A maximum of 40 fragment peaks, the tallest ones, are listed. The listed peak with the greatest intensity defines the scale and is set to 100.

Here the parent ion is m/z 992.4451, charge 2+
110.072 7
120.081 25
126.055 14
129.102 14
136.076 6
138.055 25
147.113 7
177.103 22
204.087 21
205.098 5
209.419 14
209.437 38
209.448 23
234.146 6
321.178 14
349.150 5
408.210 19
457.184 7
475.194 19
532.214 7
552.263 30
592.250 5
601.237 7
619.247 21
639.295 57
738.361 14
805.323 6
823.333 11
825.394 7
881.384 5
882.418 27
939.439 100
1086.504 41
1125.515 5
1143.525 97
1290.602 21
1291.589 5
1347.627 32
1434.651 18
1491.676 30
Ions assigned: 147.113 y(1), 234.146 y(2), 321.178 y(3), 408.210 y(4), 552.263 y(6), 639.295 y(7), 738.361 y(8), 825.394 y(9), 882.418 y(10), 939.439 y(11), 1086.504 y(12), 1143.525 y(13), 1290.602 y(14), 1347.627 y(15), 1434.651 y(16), 1491.676 y(17), 205.098 b(2), 349.150 b(4), 129.102 y(1)-18, 1125.515 y(13)-18, 881.384 y(21)-18(2+), 475.194 b(6)-18, 532.214 b(7)-18, 619.247 b(8)-18, 823.333 b(10)-18, 177.103 a(2), 120.081 imm. F
Top candidate: GFGSGSGSGFGFGGSVSGSSSSK (secure, 99%)
Modified residues: none
Theoretical neutral mass: 1982.8606 Da
Matched intensity: 79%
Bonds covered: 18 of 22
Precursor neutral mass: 1982.876 Da
Order taken from the database: G1-F2, G3-S4, G5-S6, G18-S19

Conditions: Species: Homo sapiens. Sample details: material: stimulated saliva; extract: LysC and trypsin digest; method: nano-LC C18 reversed phase, Q Exactive HF, top12 DDA HCD. Peptides were fragmented with HCD.